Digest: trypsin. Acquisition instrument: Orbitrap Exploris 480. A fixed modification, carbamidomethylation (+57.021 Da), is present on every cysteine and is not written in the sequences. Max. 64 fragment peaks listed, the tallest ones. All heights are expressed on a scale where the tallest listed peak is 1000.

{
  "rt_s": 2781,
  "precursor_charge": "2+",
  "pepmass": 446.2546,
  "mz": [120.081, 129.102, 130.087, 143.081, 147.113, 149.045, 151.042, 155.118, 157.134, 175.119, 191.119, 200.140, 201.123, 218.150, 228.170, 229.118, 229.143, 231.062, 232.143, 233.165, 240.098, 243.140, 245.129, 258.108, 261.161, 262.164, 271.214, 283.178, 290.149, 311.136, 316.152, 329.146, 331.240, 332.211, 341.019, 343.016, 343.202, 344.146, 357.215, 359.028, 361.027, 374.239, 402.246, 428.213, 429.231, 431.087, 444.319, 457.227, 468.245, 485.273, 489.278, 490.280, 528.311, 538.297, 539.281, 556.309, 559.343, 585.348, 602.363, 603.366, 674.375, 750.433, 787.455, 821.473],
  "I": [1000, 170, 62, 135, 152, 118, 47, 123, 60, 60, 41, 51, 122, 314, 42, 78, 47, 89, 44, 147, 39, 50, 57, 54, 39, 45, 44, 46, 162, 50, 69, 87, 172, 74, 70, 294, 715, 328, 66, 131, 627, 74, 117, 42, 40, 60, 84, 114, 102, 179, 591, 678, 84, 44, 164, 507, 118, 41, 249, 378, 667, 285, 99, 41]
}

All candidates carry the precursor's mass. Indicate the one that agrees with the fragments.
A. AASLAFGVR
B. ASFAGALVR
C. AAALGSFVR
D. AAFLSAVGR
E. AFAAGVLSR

Candidate D. Matched ions (b and y): 3 for A, 1 for B, 2 for C, 7 for D and 3 for E.

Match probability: 0.99
Assignments:
120.081: imm. F
489.278: y5
602.363: y6
290.149: b3
143.081: b2
402.246: y4
175.119: y1
232.143: y2